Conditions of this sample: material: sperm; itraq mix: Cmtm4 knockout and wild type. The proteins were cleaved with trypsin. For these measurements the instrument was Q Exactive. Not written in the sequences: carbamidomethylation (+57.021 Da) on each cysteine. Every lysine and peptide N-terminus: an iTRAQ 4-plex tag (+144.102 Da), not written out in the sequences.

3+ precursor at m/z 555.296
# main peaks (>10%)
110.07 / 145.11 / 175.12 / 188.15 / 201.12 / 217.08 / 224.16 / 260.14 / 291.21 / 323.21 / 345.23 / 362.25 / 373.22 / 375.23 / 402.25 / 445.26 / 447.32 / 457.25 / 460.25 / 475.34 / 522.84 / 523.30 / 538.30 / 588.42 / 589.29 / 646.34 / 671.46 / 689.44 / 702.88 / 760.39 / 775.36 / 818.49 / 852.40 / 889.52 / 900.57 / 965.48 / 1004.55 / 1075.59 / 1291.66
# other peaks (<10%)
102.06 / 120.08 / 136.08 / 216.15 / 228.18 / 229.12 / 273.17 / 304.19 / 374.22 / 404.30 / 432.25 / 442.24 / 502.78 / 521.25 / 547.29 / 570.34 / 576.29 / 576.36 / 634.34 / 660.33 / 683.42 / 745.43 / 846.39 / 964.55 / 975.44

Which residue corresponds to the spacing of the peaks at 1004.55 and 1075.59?
Observed difference: 71.04. Matching residue: alanine (A). Residue mass: 71.04.

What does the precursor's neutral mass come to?
In daltons, 1662.866, from (m/z − 1.00728) × 3.

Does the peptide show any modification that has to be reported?
Nope.

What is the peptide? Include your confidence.
DISEADAELEKR
ID confidence: confident

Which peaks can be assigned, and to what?
175.12  y1
447.32  y2
224.16  y2^2
576.36  y3
689.44  y4
345.23  y4^2
818.49  y5
889.52  y6
445.26  y6^2
1004.55  y7
502.78  y7^2
1075.59  y8
538.30  y8^2
1291.66  y10
646.34  y10^2
702.88  y11^2
260.14  b1
373.22  b2
460.25  b3
589.29  b4
660.33  b5
775.36  b6
846.39  b7
975.44  b8
442.24  b3-H2O
201.12  int IS
217.08  int SE
402.25  int EK
102.06  Imm-E
145.11  cleaved tag